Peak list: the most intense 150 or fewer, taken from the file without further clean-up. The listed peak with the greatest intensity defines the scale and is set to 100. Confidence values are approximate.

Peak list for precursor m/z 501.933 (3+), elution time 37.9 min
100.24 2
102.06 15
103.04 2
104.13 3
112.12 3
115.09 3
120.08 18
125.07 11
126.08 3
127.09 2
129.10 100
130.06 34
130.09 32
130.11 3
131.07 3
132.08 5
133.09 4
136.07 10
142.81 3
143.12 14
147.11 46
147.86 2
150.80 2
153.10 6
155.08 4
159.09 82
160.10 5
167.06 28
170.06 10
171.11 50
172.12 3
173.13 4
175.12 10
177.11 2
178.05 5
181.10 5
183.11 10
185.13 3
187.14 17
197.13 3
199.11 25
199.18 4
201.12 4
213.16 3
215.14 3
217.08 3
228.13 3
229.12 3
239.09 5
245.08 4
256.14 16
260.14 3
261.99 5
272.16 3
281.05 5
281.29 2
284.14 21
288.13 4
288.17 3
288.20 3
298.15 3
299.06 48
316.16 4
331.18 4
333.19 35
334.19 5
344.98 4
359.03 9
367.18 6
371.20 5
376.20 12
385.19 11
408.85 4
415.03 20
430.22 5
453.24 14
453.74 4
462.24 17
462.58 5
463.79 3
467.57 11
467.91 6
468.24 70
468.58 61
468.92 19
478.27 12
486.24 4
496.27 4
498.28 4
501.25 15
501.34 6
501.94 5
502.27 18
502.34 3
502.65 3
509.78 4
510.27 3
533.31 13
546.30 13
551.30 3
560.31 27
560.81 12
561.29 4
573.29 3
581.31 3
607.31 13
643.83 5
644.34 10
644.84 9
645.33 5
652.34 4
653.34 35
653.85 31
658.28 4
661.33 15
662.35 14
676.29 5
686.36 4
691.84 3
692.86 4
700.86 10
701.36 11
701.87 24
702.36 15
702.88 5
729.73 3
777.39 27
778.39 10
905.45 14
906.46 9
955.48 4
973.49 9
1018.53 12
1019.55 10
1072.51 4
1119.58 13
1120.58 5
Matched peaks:
y1 +K 147.11
y2 +W 333.19
y4 +TV 533.31
y5 +E 662.35
y6 +D 777.39
y7^2 +K 453.24
y8^2 +L 509.78
y9 +T 1119.58
y9^2 560.31
y10^2 +W 653.34
y11^2 +P 701.87
b2 +TP 199.11
b3 +W 385.19
b4 +T 486.24
b9 1072.51
y1-H2O 129.10
y1-NH3 130.09
y2-NH3 316.16
y5-H2O 644.34
y9-H2O^2 551.30
y11-H2O^2 692.86
b2-H2O 181.10
b3-H2O 367.18
b5-H2O 581.31
a2 171.11
immonium E 102.06
immonium W 159.09
y1-H2O M+1 130.11
immonium W M+1 160.10
a2 M+1 172.12
y2 M+1 334.19
y7^2 M+1 453.74
y9^2 M+1 560.81
y10^2 M+1 653.85
y6 M+1 778.39
y9 M+1 1120.58
Candidates, best first: {"TPWTLKDETVWK": 0.99}
Mods: none
Calculated mass: 1502.7769 Da
Intensity explained: 44%
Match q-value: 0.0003
Source protein: Immunity protein SdpI (sdpI, O32241)
Protein positions: 138-149
Order not shown by the fragments: none

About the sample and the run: Sample origin: Bacillus subtilis. enzyme=trypsin. The instrument was Q Exactive.